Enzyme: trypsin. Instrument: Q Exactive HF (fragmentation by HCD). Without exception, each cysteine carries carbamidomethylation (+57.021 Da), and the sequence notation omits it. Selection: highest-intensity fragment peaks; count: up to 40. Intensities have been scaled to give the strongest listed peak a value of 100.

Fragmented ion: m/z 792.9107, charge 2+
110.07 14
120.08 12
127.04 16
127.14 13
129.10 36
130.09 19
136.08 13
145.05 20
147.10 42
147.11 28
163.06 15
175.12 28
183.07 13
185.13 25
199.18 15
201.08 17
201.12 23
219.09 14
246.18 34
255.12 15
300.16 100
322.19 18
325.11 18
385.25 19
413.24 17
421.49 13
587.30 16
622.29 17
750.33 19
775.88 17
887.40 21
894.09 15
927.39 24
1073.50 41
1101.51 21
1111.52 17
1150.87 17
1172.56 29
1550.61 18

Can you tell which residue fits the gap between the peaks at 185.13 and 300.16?
It works out to 115.03, which fits aspartate (D) (residue mass 115.03).

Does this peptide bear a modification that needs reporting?
Nope.

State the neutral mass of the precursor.
The m/z less the proton mass (1.00728), all multiplied by 2, is 1583.807 Da.

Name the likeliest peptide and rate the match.
LADIVSVHQCTDVK
Probability correct: 0.99
Runners-up: nothing close

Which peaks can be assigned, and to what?
imm. H 110.07, y1-H2O 129.10, y1-NH3 130.09, y1 147.11, b2 185.13, y2 246.18, b3 300.16, a4 385.25, b4 413.24, y5 622.29, y6 750.33, y7 887.40, y9 1073.50, y10 1172.56

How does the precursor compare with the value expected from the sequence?
The theoretical value, m/z 792.9061, yields a relative error of +5.7 ppm.

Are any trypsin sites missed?
The peptide contains none.